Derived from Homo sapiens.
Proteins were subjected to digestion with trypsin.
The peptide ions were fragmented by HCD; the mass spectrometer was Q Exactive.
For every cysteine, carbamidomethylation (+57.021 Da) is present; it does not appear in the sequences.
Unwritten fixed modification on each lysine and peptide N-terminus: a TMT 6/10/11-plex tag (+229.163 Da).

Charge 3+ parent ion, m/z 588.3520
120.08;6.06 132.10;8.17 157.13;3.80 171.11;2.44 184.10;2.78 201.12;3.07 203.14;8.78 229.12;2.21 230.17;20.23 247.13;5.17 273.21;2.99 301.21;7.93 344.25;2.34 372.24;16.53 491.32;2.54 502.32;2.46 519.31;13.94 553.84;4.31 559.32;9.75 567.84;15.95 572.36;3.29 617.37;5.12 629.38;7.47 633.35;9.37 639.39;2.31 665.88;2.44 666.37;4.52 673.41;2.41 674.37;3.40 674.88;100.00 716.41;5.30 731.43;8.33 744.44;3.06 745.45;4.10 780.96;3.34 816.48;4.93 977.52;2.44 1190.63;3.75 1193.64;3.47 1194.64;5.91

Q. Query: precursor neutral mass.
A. Subtract 1.00728 from the m/z and multiply the result by 3: 1762.034 Da.

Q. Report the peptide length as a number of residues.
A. Residues: 13.

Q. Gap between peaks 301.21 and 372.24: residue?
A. The step is 71.03; alanine (A) has residue mass 71.04 and matches it.

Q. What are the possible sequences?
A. AAFNSGKVDIVAI [0.99]

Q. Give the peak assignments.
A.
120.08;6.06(imm F) 132.10;8.17(y1) 157.13;3.80(unassigned) 171.11;2.44(internal VA) 184.10;2.78(unassigned) 201.12;3.07(internal DI-CO) 203.14;8.78(y2) 229.12;2.21(internal DI) 230.17;20.23(whole tag) 247.13;5.17(unassigned) 273.21;2.99(a1) 301.21;7.93(b1) 344.25;2.34(a2) 372.24;16.53(b2) 491.32;2.54(a3) 502.32;2.46(internal SGK) 519.31;13.94(b3) 553.84;4.31(unassigned) 559.32;9.75(b7-NH3++) 567.84;15.95(b7++) 572.36;3.29(internal KVD) 617.37;5.12(b8++) 629.38;7.47(y6) 633.35;9.37(b4) 639.39;2.31(unassigned) 665.88;2.44(b9-H2O++) 666.37;4.52(b9-NH3++) 673.41;2.41(unassigned) 674.37;3.40(unassigned) 674.88;100.00(b9++) 716.41;5.30(unassigned) 731.43;8.33(b10++) 744.44;3.06(unassigned) 745.45;4.10(unassigned) 780.96;3.34(b11++) 816.48;4.93(b12++) 977.52;2.44(unassigned) 1190.63;3.75(unassigned) 1193.64;3.47(unassigned) 1194.64;5.91(unassigned)